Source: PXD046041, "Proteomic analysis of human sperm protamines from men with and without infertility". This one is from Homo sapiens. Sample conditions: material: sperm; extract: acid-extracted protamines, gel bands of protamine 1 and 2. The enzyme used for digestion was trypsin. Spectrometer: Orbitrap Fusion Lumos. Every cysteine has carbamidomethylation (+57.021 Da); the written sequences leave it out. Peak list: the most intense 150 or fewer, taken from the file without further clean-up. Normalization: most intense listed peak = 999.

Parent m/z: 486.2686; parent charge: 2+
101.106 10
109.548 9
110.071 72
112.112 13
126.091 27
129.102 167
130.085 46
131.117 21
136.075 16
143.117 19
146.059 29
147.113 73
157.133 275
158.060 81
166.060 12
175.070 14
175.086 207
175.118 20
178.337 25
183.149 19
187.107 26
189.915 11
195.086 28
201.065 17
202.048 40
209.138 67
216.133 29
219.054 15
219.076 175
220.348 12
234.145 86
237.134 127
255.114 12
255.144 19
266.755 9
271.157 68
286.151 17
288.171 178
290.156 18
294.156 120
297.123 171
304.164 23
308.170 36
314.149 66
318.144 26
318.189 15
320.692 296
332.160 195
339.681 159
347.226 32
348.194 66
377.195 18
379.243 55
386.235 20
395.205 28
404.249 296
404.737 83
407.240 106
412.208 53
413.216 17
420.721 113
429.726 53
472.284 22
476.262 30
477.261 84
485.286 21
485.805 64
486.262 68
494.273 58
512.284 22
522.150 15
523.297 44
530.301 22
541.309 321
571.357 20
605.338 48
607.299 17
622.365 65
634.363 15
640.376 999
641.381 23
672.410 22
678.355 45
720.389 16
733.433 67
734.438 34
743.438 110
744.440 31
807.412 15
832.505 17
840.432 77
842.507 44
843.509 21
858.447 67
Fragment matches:
147.113: y1 +K
234.145: y2 +S
347.226: y3 +L
404.249: y4 +G
541.309: y5 +H
271.157: y5(2+)
640.376: y6 +V
320.692: y6(2+)
858.447: y7 +W(diox)
429.726: y7(2+)
332.160: b2 +LW(diox)
413.216: b7(2+)
129.102: y1-H2O
130.085: y1-NH3
216.133: y2-H2O
386.235: y4-H2O
523.297: y5-H2O
622.365: y6-H2O
840.432: y7-H2O
420.721: y7-H2O(2+)
314.149: b2-H2O
607.299: b5-H2O
720.389: b6-H2O
807.412: b7-H2O
304.164: a2
477.261: p-H2O(2+)
195.086: internal-HG
209.138: internal-VH-CO
237.134: internal-VH
294.156: internal-VHG
308.170: internal-HGL
318.144: internal-W(diox)V
395.205: internal-HGLS
407.240: internal-VHGL
101.106: K immonium
110.071: H immonium
641.381: y6+i
Peptide call: LW(diox)VHGLSK 0.90
Modifications: dioxidation on W2; Monoisotopic mass: 970.5236 Da; Error: -1.0 ppm; Observed mass: 970.523 Da; Residues the ladder does not order: none